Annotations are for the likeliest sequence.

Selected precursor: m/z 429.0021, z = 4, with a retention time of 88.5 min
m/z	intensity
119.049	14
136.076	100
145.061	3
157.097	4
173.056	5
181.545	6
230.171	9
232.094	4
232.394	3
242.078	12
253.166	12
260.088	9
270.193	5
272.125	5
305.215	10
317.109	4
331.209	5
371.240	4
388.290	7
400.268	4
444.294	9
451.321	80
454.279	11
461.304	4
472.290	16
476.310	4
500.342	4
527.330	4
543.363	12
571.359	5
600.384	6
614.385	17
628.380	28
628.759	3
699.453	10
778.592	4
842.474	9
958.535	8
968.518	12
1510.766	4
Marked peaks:
451.321	y1
614.385	y2
270.193	b2
371.240	b3
472.290	b4
571.359	b5
628.380	b6
842.474	b8
253.166	b2-NH3
454.279	b4-H2O
968.518	b10-H2O
444.294	a4
543.363	a5
600.384	a6
145.061	int. GS
157.097	int. VG
173.056	int. DG
242.078	int. DGS-H2O
260.088	int. DGS
272.125	int. GVD
136.076	imm. Y
305.215	intact tag
Peptide matches:
- LRTTVGVDGSLYK(tmtpro), 99%
Formula: C70[13C]7H130N18[15N]2O23
Error: -0.0 ppm
Bonds covered: 8 of 12
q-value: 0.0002
From protein: Hexokinase-1 (Hk1, P17710)
Residues: 462-474
Neutral mass: 1711.979 Da
Stretches of unproven order: L1-R2, V7-D8, G9-L11

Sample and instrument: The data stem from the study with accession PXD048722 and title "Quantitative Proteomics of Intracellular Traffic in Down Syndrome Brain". Sample origin: Mus musculus. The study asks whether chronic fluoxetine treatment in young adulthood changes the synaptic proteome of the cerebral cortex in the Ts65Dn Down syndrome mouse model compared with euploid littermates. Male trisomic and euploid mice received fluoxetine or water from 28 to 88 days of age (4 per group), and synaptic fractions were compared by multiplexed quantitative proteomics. Conditions of this sample: strain: Ts65Dn x B6C3F1 offspring; material: cerebral cortex synaptic fraction; extract: Triton-insoluble synaptic fraction. Digestion: trypsin. The mass spectrometer used for acquisition was Orbitrap Fusion.